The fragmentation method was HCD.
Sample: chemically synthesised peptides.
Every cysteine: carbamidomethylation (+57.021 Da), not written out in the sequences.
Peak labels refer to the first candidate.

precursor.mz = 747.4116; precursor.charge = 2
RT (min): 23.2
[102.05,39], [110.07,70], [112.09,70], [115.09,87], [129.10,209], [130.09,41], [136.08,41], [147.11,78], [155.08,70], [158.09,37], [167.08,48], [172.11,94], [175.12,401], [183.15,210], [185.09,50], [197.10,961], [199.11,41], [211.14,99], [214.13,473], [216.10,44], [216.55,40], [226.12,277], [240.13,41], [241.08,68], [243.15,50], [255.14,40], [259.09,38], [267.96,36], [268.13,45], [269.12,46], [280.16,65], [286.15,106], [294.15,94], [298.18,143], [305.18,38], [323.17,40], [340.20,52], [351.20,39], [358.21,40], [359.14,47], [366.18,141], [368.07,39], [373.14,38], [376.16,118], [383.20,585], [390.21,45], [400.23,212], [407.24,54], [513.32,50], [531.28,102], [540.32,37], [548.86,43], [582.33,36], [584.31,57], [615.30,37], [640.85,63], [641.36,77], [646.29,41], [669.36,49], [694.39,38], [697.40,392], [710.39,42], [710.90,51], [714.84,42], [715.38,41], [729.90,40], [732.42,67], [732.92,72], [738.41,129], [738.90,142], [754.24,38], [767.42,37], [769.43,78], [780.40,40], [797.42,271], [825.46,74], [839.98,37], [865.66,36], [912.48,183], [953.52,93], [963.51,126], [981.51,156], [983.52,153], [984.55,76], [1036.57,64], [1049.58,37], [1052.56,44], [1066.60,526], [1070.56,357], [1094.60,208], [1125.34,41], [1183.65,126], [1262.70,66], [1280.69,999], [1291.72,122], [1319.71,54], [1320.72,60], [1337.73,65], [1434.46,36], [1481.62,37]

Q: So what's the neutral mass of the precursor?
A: With 1.00728 as the proton mass, (m/z − 1.00728) × 2 = 1492.809 Da.

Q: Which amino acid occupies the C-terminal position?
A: R (arginine).

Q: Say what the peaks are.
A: 175.12 (y1+ +R) | 400.23 (y3+ +PQ) | 513.32 (y4+ +L) | 697.40 (y6+ +PS) | 825.46 (y7+ +Q) | 912.48 (y8+ +S) | 983.52 (y9+ +A) | 1070.56 (y10+ +S) | 1183.65 (y11+ +L) | 1280.69 (y12+ +P) | 640.85 (y12++) | 214.13 (b2+ +GR) | 582.33 (b6+) | 669.36 (b7+ +S) | 797.42 (b8+ +Q) | 981.51 (b10+ +PS) | 1094.60 (b11+ +L) | 1319.71 (b13+ +PQ) | 158.09 (y1-NH3+) | 286.15 (y2-NH3+) | 383.20 (y3-NH3+) | 1052.56 (y10-H2O+) | 1262.70 (y12-H2O+) | 710.39 (y13-NH3++) | 197.10 (b2-NH3+) | 294.15 (b3-NH3+) | 407.24 (b4-NH3+) | 780.40 (b8-NH3+) | 390.21 (b8-H2O++) | 963.51 (b10-H2O+) | 769.43 (a8+) | 953.52 (a10+) | 1066.60 (a11+) | 1291.72 (a13+) | 738.41 (precursor-H2O++) | 738.90 (precursor-NH3++) | 167.08 (internal-PS-H2O) | 183.15 (internal-PL-CO) | 185.09 (internal-PS) | 211.14 (internal-PL) | 216.10 (internal-SQ) | 226.12 (internal-QP) | 280.16 (internal-PLS-H2O) | 298.18 (internal-PLS) | 584.31 (internal-PLSASQ) | 112.09 (Imm-R-NH3) | 641.36 (y12++ isotope) | 710.90 (y13-NH3++ isotope) | 1320.72 (b13+ isotope)

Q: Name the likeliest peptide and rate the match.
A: GRPLSASQPSLPQR
Estimated confidence: 99%

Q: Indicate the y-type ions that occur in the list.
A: y1, y3, y4, y6, y7, y8, y9, y10, y11 and y12.

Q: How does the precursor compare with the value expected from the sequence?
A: Error in ppm: -1.6 (calculated m/z 747.4128).

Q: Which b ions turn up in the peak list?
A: b2, b6, b7, b8, b10, b11 and b13.

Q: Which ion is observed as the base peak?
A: The signal at m/z 1280.69 is annotated y12+: the last 12 residues (PLSASQPSLPQR), charge 1+.